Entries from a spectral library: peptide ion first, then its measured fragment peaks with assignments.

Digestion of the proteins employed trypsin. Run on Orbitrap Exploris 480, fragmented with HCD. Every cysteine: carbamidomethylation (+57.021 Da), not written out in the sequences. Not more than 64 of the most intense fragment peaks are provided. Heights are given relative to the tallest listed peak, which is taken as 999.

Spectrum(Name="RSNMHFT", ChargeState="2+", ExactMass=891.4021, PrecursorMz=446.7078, moz=[120.067, 120.082, 157.109, 166.088, 249.125, 257.141, 267.136, 285.136, 291.136, 291.653, 299.649, 313.647, 322.653, 330.190, 341.159, 358.185, 373.184, 387.181, 396.186, 404.195, 415.710, 437.705, 444.204, 461.231, 472.200, 489.227, 539.242, 581.265, 582.300, 598.292, 609.259, 626.287, 791.366], intensity=[44, 999, 11, 10, 56, 25, 122, 42, 31, 20, 518, 413, 17, 12, 16, 142, 74, 42, 119, 23, 10, 28, 18, 370, 31, 897, 10, 40, 38, 294, 45, 654, 16], ann=["y1", "immonium F", "", "", "y2-H2O", "int. HF-CO", "y2", "int. HF", "", "", "", "b5 2+", "", "a3", "b3-NH3", "b3", "", "b6 2+", "", "y3", "", "precursor-H2O 2+", "", "a4", "b4-NH3", "b4", "", "", "", "a5", "b5-NH3", "b5", ""])
Confidence in the match: 95%

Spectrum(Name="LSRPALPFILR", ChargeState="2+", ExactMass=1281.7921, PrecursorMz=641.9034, moz=[120.082, 129.103, 156.114, 157.109, 158.094, 169.098, 173.130, 175.120, 199.182, 201.124, 202.119, 217.136, 227.115, 227.177, 245.130, 262.120, 271.178, 282.183, 288.205, 315.205, 329.231, 339.217, 340.200, 357.226, 358.213, 368.231, 384.262, 401.291, 427.770, 441.766, 463.798, 471.300, 498.307, 508.292, 525.316, 533.336, 541.849, 585.365, 609.384, 610.407, 612.386, 620.892, 621.376, 624.391, 626.904, 628.384, 632.902, 633.895, 638.403, 645.413, 758.497, 829.534, 854.530, 882.525, 891.464, 909.568, 926.588, 967.613, 995.610, 1065.665, 1080.699, 1108.696, 1126.706, 1152.694], intensity=[37, 19, 25, 30, 47, 53, 38, 445, 18, 47, 31, 16, 68, 15, 28, 18, 92, 37, 32, 15, 56, 23, 49, 359, 20, 101, 21, 15, 22, 37, 82, 14, 21, 36, 21, 89, 44, 30, 14, 34, 45, 20, 24, 16, 35, 40, 247, 27, 139, 234, 67, 59, 41, 252, 15, 19, 999, 102, 180, 51, 163, 146, 49, 69], ann=["immonium F", "", "", "y1-H2O", "y1-NH3", "int. PA", "a2", "y1", "int. IL-CO", "b2", "", "int. PF-CO", "", "int. IL", "int. PF", "", "y2-NH3", "int. PAL", "y2", "", "a3", "b3-H2O", "b3-NH3", "b3", "int. LPF", "b7 2+", "y3-NH3", "y3", "", "b8 2+", "y8 2+", "int. LPFI", "b9 2+", "b5-NH3", "b5", "y9-NH3 2+", "y9 2+", "y10 2+", "", "a6", "", "", "b6-NH3", "", "", "y5-NH3", "precursor-H2O 2+", "", "b6", "y5", "y6", "y7", "a8", "b8", "", "y8-NH3", "y8", "a9", "b9", "y9-NH3", "a10", "b10", "", "y10-NH3"])
Confidence in the match: 99%

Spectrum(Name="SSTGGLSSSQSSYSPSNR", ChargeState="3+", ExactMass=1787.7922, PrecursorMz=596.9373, moz=[129.067, 129.103, 136.077, 136.083, 143.120, 147.078, 157.062, 159.078, 175.073, 175.121, 198.089, 216.100, 223.109, 237.129, 240.100, 251.104, 258.110, 270.148, 280.646, 285.122, 301.190, 315.134, 315.168, 321.149, 354.144, 355.129, 372.154, 376.197, 381.011, 390.166, 398.206, 428.694, 456.223, 460.773, 467.229, 473.250, 485.239, 493.566, 503.250, 504.241, 542.272, 549.300, 554.262, 560.282, 560.334, 572.273, 578.321, 623.284, 659.307, 723.346, 728.331, 764.512, 792.371, 810.379, 861.392, 879.402, 897.412, 990.462, 1008.440, 1025.471, 1043.168, 1286.573], intensity=[174, 56, 756, 52, 45, 261, 89, 47, 229, 86, 79, 206, 136, 290, 61, 108, 126, 40, 86, 66, 68, 44, 50, 41, 58, 44, 122, 134, 40, 116, 72, 55, 92, 63, 100, 992, 56, 52, 115, 38, 47, 48, 62, 999, 78, 57, 79, 54, 49, 630, 80, 47, 71, 467, 121, 82, 632, 50, 64, 51, 47, 75], ann=["", "", "immonium Y", "", "", "a2", "b2-H2O", "int. TG", "b2", "y1", "int. SQ-H2O", "int. SQ", "int. SY-CO", "y4 2+", "", "int. SY", "b3-H2O", "", "y5 2+", "", "", "b4-H2O", "int. GGLS", "", "", "", "b5-H2O", "y3", "", "b5", "", "", "y4-NH3", "", "", "y4", "b6-H2O", "", "b6", "", "y5-H2O", "", "", "y5", "", "b7-H2O", "", "", "b8-H2O", "y6", "", "", "y7-H2O", "y7", "", "y8-H2O", "y8", "", "y9-NH3", "y9", "", "y12"])
Confidence in the match: 99%